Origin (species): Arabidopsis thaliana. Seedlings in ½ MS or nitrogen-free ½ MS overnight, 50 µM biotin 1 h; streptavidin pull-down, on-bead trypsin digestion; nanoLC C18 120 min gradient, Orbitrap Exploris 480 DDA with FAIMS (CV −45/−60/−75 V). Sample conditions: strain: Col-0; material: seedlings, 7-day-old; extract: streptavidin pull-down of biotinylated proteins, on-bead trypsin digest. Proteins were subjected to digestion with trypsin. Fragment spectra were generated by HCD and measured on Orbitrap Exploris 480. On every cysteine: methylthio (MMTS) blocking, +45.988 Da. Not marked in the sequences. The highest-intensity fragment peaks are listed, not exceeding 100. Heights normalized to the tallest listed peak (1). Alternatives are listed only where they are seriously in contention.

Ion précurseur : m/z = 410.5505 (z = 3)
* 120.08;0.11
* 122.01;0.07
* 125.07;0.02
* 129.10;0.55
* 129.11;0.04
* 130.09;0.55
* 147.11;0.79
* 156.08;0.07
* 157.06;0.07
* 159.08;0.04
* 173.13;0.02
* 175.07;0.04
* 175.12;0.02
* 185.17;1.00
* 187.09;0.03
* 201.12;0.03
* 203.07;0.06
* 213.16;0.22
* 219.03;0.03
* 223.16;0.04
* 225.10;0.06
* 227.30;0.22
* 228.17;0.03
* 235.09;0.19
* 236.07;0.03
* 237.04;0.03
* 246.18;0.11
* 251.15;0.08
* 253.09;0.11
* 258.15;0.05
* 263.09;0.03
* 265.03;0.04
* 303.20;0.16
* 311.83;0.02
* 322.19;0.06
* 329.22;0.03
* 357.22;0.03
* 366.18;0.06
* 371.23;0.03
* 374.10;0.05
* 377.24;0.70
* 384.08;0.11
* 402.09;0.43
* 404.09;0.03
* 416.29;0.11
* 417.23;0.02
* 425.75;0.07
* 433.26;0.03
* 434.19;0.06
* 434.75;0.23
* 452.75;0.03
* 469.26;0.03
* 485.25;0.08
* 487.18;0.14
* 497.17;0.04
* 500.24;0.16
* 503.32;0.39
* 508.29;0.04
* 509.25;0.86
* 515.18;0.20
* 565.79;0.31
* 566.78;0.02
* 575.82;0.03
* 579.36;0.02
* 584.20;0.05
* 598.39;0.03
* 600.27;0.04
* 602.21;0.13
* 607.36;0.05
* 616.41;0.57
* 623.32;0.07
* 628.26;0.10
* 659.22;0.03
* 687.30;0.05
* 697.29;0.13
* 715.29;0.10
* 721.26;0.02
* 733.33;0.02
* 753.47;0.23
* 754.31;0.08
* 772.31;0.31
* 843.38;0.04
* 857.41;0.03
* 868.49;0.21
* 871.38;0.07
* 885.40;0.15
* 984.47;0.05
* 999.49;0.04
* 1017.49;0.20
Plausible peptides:
1) VICDHLSLGVK, 0.99
Theoretical neutral mass: 1228.6308 Da | Precursor error: -0.9 ppm | Cleavages seen: 10 of 10 | From protein: UDP-arabinopyranose mutase 2 (RGP2, Q9LFW1) | Protein's organism: Arabidopsis thaliana | Measured neutral mass: 1228.630 Da | Stretches of unproven order: none
Peak identities: y1-H2O (129.10), y1-NH3 (130.09), y1 (147.11), int. LS-CO (173.13), a2 (185.17), int. LS (201.12), b2 (213.16), int. HL-CO (223.16), int. DH-CO (225.10), y2-H2O (228.17), int. IC-CO (235.09), int. CD-CO (237.04), y2 (246.18), int. HL (251.15), int. DH (253.09), int. SLG (258.15), int. IC (263.09), int. CD (265.03), y3 (303.20), int. SLGV (357.22), int. DHL (366.18), int. LSLG (371.23), y7^2+ (377.24), int. CDH (402.09), y4 (416.29), y8-H2O^2+ (425.75), y8^2+ (434.75), y9-H2O^2+ (500.24), y5 (503.32), y9^2+ (509.25), int. ICDH (515.18), y10^2+ (565.79), y6-H2O (598.39), y6 (616.41), y7 (753.47), y8 (868.49), b9 (984.47), y9-H2O (999.49), y9 (1017.49)